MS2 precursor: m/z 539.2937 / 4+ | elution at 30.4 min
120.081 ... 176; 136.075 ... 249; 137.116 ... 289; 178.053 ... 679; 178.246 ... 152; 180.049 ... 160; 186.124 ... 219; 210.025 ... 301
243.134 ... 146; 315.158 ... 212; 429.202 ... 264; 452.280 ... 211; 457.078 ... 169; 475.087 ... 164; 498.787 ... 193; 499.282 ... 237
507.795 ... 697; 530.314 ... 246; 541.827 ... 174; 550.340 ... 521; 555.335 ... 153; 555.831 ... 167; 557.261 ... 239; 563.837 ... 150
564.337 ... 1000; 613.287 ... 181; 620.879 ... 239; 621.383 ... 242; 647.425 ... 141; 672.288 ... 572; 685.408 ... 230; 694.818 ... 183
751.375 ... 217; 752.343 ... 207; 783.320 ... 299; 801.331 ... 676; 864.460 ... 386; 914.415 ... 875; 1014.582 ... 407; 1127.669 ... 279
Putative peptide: LK[Label:13C(6)15N(2)]K[Label:13C(6)15N(2)]LEEEQIILEDQNC[Carbamidomethyl]K[Label:13C(6)15N(2)] - secure, 99%
Mods: a heavy SILAC label on K2, a heavy SILAC label on K3, carbamidomethylation on C16 and a heavy SILAC label on K17; Formula: C73[13C]18H156N18[15N]6O32S; Monoisotopic mass: 2153.1464 Da; Precursor mass error: -0.3 ppm; Backbone bonds with an ion: 8 of 16; Taxon: Homo sapiens; Residues whose order the peaks leave open: L1-Q8, C16-K17
Annotated peaks:
m/z 315.158: y2
m/z 429.202: y3
m/z 557.261: y4
m/z 672.288: y5
m/z 801.331: y6
m/z 914.415: y7
m/z 1014.582: b8
m/z 507.795: b8 2+
m/z 1127.669: b9
m/z 564.337: b9 2+
m/z 620.879: b10 2+
m/z 137.116: y1-H2O
m/z 783.320: y6-H2O
m/z 498.787: b8-H2O 2+
m/z 499.282: b8-NH3 2+
m/z 555.335: b9-H2O 2+
m/z 243.134: LE internal
m/z 621.383: b10 2+ isotope

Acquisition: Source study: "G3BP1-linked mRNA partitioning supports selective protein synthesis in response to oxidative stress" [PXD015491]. Organism of origin: Homo sapiens. Proteolysis: trypsin. MS/MS on Orbitrap Fusion Lumos, fragmentation by HCD.